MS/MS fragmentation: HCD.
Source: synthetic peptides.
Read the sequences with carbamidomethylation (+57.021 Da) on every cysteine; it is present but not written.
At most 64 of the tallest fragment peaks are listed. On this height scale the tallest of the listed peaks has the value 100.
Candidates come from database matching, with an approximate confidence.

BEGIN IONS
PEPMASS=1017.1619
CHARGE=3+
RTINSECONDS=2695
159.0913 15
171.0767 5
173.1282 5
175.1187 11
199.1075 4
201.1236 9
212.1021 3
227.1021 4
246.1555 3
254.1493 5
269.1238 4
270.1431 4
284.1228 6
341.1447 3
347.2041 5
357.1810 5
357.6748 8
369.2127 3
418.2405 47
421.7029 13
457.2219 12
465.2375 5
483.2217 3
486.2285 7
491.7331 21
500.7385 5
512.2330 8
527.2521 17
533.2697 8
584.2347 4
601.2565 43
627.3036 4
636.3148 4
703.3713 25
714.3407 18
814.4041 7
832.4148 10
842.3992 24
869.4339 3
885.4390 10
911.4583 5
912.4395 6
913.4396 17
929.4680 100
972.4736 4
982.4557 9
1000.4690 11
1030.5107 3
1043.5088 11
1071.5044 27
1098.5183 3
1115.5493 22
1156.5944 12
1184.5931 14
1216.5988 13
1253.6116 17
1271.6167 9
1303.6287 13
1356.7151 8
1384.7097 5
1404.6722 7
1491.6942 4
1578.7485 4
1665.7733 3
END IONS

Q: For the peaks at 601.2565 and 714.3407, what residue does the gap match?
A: The difference is 113.0842, which corresponds to leucine or isoleucine (L/I), residue mass 113.0841.

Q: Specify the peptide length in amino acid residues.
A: 29 residues long.

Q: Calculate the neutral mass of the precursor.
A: 3048.464 Da = 3 × (m/z − 1.00728).

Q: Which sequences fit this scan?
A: REAEDLQASALSLSSSTSTWPEGLDATAR - confident

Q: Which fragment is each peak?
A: 159.09 = imm. W; 173.13 = int LS-28; 175.12 = y1; 199.11 = int PE-28; 201.12 = int LS; 227.10 = int PE; 246.16 = y2; 269.12 = b2-17; 284.12 = int PEG; 347.20 = y3; 357.67 = b6(2+); 418.24 = y4; 421.70 = b7(2+); 457.22 = b8(2+); 465.24 = y9(2+); 486.23 = b4; 491.73 = b9-18(2+); 500.74 = b9(2+); 512.23 = int PEGLD; 527.25 = b10-18(2+); 533.27 = y5; 584.23 = b5-17; 601.26 = b5; 627.30 = b12-18(2+); 636.31 = b12(2+); 703.37 = y7; 714.34 = b6; 814.40 = y8-18; 832.41 = y8; 842.40 = b7; 885.44 = a8; 911.46 = y9-18; 912.44 = y9-17; 913.44 = b8; 929.47 = y9; 972.47 = a9; 982.46 = b9-18; 1000.47 = b9; 1043.51 = a10; 1071.50 = b10; 1098.52 = y10-17; 1115.55 = y10; 1156.59 = a11; 1184.59 = b11; 1216.60 = y11; 1253.61 = b12-18; 1271.62 = b12; 1303.63 = y12; 1356.72 = a13; 1384.71 = b13; 1404.67 = y13; 1491.69 = y14; 1578.75 = y15; 1665.77 = y16